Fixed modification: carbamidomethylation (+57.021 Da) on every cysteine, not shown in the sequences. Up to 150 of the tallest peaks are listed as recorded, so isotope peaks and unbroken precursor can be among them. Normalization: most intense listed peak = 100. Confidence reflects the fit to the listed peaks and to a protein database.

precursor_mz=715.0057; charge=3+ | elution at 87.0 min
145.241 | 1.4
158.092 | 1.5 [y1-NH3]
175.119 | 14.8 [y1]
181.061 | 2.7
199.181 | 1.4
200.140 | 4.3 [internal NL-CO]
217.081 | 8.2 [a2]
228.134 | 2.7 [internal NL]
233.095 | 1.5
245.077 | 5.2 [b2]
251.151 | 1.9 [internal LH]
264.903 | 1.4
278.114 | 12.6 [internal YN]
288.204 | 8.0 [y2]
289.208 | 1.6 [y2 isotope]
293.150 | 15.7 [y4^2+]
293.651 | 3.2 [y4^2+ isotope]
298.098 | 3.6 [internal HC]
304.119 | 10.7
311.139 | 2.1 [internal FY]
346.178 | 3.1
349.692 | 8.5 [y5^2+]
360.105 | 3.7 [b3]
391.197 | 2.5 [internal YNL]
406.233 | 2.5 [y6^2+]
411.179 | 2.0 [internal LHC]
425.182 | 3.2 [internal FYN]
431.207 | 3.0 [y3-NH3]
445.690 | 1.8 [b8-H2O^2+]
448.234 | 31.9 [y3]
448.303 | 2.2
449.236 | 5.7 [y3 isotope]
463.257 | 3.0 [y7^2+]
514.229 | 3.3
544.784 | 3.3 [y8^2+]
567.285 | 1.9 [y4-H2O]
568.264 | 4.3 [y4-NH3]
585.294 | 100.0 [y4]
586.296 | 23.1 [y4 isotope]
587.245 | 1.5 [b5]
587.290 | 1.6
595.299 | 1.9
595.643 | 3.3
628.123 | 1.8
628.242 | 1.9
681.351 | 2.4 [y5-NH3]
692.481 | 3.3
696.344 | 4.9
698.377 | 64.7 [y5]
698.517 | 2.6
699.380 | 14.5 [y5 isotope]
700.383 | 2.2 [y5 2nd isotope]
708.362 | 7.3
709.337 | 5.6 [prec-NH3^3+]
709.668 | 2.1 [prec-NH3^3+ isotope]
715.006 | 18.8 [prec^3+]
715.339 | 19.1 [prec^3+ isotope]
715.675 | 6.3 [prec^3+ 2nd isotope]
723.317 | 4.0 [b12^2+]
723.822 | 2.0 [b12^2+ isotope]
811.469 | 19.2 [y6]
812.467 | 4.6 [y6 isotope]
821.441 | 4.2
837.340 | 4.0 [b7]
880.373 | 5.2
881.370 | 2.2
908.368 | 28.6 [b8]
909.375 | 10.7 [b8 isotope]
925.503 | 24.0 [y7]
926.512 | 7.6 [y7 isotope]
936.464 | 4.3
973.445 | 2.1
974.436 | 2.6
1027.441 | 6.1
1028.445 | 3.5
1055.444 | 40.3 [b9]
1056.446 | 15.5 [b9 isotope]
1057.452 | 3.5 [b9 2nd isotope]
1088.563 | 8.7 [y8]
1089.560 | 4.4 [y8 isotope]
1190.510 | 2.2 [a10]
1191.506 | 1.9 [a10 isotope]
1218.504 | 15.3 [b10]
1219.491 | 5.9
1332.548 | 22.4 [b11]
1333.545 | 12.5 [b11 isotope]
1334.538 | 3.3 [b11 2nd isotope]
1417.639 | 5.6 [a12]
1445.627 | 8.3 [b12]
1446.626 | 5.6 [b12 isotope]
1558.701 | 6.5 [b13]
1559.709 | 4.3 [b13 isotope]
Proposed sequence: DEDARYSAFYNLLHCLR [secure]
Mods: only the fixed ones; Molecular formula: C94H139N27O29S; Monoisotopic mass: 2141.9953 Da; Precursor mass error: -0.0 ppm; Intensity explained: 88%; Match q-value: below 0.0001; Precursor neutral mass: 2141.995 Da; Order not fixed by the main ion series: D1-E2, A4-R5, Y6-S7

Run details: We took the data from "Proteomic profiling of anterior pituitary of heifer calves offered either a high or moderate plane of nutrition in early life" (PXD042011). Organism(s): Bos taurus. The sample: material: anterior pituitary; treatment: high plane of nutrition; time: 21 weeks of age. Enzyme: trypsin. MS instrument: Q Exactive HF | fragmentation: HCD.